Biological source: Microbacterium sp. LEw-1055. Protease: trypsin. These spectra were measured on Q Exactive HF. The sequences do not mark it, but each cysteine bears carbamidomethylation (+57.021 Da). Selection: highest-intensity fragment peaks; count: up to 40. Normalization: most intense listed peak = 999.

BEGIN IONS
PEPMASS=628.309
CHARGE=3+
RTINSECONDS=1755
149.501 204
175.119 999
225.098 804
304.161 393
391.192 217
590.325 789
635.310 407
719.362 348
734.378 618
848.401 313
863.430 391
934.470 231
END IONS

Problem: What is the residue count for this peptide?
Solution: 16 residues long.

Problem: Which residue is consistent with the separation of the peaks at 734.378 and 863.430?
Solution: The spacing comes out at 129.052. That corresponds to glutamate (E), residue mass 129.043.

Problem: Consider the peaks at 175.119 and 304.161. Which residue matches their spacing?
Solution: Delta = 129.042; match: glutamate (E) (residue mass 129.043).

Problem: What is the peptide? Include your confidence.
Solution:
1. YRDVTVEATEEAKSER (99%)

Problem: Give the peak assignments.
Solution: 175.119 (y1); 590.325 (y5); 734.378 (b6); 635.310 (b5); 304.161 (y2); 863.430 (b7); 719.362 (y6); 848.401 (y7); 934.470 (b8); 391.192 (y3)

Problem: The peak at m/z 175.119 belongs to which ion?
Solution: What appears at m/z 175.119 is y1, namely the last residue (R), charge 1+.